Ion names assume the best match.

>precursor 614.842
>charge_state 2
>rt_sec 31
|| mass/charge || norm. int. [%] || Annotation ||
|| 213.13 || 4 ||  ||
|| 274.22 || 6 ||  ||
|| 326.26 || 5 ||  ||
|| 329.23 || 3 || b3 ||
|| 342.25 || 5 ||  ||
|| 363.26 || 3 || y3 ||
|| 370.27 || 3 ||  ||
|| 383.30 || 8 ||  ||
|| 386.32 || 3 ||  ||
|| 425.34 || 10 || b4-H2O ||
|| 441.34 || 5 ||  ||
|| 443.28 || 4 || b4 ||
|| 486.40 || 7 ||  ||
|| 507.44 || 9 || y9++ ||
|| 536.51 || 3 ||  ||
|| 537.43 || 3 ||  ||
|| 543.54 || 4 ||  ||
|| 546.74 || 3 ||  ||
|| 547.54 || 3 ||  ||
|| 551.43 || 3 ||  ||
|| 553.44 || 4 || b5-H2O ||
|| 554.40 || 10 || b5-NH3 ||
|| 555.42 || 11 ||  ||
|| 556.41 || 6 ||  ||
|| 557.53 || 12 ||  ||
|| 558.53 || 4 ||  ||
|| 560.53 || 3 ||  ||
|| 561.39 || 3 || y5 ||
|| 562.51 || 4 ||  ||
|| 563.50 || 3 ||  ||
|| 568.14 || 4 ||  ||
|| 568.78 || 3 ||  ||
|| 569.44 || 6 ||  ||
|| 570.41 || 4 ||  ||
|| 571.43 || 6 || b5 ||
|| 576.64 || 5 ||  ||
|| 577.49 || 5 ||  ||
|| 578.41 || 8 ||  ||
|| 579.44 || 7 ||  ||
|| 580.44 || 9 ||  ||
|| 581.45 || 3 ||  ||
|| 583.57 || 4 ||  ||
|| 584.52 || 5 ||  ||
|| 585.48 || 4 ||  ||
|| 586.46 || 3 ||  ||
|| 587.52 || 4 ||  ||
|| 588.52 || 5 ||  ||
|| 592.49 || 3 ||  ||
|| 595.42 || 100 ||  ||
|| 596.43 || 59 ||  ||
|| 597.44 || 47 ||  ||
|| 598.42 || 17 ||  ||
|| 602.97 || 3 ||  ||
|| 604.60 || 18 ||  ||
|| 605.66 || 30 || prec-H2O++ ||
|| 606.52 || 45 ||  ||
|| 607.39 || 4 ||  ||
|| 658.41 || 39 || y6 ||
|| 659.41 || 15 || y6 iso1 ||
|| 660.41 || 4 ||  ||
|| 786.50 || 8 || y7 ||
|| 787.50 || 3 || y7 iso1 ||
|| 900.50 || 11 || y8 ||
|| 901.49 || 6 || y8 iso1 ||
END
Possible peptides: {"NTLNKPVVMGR": 0.99}
PTMs: none
Chemical formula: C52H93N17O15S
Theoretical neutral mass: 1227.6758 Da
Share of listed intensity explained: 25%
Backbone bonds with an ion: 6 of 10
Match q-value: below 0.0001
Precursor neutral mass: 1227.669 Da

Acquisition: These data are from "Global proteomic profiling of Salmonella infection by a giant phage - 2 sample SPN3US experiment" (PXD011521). The study profiles the proteome of Salmonella enterica serovar Typhimurium cells infected with the giant phage SPN3US. It compares them with an uninfected culture at 20 minutes post infection. Each sample's gel lane was cut into six slices that were analysed separately. Proteolysis was carried out with trypsin. The peptides were measured on LTQ Orbitrap Velos. MS2 resolution: low (0.5 m/z tolerance).